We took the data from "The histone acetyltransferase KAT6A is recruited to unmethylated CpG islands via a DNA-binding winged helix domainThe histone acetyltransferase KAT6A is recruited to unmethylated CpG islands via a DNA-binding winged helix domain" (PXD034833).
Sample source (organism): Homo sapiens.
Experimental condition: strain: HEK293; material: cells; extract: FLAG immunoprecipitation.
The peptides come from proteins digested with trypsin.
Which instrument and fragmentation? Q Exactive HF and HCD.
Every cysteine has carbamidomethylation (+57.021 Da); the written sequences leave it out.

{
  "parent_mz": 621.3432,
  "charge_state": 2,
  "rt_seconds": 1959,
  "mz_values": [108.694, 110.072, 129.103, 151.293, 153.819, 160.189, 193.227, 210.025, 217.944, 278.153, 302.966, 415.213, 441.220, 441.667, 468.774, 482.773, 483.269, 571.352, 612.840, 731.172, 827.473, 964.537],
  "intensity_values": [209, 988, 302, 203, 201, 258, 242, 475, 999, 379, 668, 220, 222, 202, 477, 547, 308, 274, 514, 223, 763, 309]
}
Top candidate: SRTILQQHMK (90%)
Modified residues: none; Elemental formula: C52H92N18O15S; Explained intensity: 48%; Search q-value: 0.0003; Measured neutral mass: 1240.672 Da; Order not fixed by the main ion series: S1-L5, M9-K10
Fragment matches: y2+ = 278.153 | y3+ = 415.213 | b5+ = 571.352 | b7+ = 827.473 | b8+ = 964.537 | b8++ = 482.773 | y1-H2O+ = 129.103 | prec-NH3++ = 612.840 | imm H = 110.072